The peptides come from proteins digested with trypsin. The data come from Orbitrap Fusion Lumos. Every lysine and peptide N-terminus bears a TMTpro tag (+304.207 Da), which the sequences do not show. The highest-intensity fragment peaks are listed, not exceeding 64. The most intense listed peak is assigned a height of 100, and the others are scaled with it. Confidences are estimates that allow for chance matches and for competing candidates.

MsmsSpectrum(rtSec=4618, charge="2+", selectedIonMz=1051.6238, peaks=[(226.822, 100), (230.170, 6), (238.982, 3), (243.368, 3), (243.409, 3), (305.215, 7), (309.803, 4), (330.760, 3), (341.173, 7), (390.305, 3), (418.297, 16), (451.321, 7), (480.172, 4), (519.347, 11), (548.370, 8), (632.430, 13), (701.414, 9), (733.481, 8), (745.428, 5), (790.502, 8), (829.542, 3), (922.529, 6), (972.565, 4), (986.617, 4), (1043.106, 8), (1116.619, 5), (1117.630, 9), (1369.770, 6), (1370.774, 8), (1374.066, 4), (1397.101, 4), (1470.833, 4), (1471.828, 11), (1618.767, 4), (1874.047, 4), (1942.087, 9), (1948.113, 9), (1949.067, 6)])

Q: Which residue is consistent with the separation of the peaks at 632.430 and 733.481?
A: The distance between the peaks is 101.051, which fits the residue mass of threonine (T), 101.048.

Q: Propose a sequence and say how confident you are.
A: {"LTITGPVGSGTLSYK": "very strong"}

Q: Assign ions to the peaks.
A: 451.321 y1, 701.414 y3, 972.565 y6, 1116.619 y8, 1369.770 y11, 1470.833 y12, 418.297 b1, 519.347 b2, 632.430 b3, 733.481 b4, 790.502 b5, 986.617 b7, 390.305 a1, 1043.106 precursor-NH3²⁺, 305.215 tag ion, 1370.774 y11+i

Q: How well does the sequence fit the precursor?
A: By calculation the m/z is 1051.6213, which means an error of +2.4 ppm.

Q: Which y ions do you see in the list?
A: y1, y3, y6, y8, y11 and y12.

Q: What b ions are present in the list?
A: b1, b2, b3, b4, b5 and b7.